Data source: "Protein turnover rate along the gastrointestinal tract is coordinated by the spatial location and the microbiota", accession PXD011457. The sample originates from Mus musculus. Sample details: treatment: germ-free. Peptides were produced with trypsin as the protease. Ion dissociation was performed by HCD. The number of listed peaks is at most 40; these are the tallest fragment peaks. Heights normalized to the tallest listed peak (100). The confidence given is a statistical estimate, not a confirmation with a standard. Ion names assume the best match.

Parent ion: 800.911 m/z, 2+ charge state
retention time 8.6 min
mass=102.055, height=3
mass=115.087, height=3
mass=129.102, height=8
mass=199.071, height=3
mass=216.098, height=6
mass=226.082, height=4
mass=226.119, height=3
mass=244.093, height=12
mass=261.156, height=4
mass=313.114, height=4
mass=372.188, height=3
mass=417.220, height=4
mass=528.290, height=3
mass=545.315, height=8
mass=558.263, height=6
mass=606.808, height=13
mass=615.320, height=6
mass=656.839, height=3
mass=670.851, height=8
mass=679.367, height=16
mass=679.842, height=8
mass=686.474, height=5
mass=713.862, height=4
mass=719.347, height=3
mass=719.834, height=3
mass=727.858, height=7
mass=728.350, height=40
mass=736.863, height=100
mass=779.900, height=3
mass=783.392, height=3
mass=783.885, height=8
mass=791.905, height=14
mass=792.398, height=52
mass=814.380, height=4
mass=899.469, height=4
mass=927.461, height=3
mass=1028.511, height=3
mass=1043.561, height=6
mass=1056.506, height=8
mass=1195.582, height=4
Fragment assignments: 261.16 (y2), 545.32 (y4), 1043.56 (y8), 679.37 (y11 2+), 244.09 (b2), 558.26 (b5), 814.38 (b7), 927.46 (b8), 1056.51 (b9), 606.81 (b10 2+), 727.86 (b12 2+), 129.10 (y1-H2O), 372.19 (y3-NH3), 528.29 (y4-NH3), 670.85 (y11-NH3 2+), 226.08 (b2-H2O), 313.11 (b3-H2O), 1195.58 (b10-NH3), 719.35 (b12-NH3 2+), 216.10 (a2), 899.47 (a8), 1028.51 (a9), 791.91 (precursor-H2O 2+), 792.40 (precursor-NH3 2+), 102.06 (imm(E))
Peptide matches: {"NESARQQLERQNK": "99%"}
Molecular formula: C63H109N25O24
Share of listed intensity explained: 51%
Backbone bonds with an ion: 8 of 12
From protein: Myosin-11 (Myh11, O08638)
Protein positions: 1783-1795
Species: Mus musculus
Measured neutral mass: 1599.807 Da